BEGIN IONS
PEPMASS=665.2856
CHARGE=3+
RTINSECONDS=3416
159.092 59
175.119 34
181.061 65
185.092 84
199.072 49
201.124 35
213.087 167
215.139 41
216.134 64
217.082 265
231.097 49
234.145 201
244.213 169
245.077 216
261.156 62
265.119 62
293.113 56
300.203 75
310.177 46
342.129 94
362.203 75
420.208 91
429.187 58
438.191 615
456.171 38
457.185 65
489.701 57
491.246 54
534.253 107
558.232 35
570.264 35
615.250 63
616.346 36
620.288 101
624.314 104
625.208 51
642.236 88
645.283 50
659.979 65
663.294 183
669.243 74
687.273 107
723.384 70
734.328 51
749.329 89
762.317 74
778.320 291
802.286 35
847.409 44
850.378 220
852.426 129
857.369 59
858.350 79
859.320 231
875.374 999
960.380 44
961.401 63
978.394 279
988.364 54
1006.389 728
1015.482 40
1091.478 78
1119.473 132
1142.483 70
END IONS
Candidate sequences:
#1 DEFGTHN(deam)GFIPDENGESK, probability 95%
Theoretical neutral mass: 1992.8337 Da | Share of listed intensity explained: 68% | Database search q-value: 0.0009 | Measured neutral mass: 1992.835 Da
Peak assignments: y2 234.145, y4 420.208, y5 534.253, y6 663.294, y7 778.320, y8 875.374, y8++ 438.191, b2 245.077, b6 687.273, b8 859.320, b9 1006.389, b10 1119.473, y2-H2O 216.134, y6-H2O 645.283, y8-H2O 857.369, y8-NH3 858.350, y8-H2O++ 429.187, a2 217.082, a9 978.394, a10 1091.478, PD-CO internal 185.092, PD internal 213.087, PDE internal 342.129, PDEN internal 456.171, HN(deam)GF internal 457.185, PDENGE internal 642.236

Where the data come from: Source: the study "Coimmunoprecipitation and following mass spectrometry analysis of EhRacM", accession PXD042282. The material is from Entamoeba histolytica HM-1:IMSS. Sample details: strain: HM-1:IMSS; material: trophozoites; genotype: empty vector (pEhEx-HA mock); treatment: DSP crosslinking; medium: BIS medium; extract: anti-HA co-immunoprecipitation eluate. Proteins were proteolysed with trypsin. The data come from Orbitrap Fusion Lumos.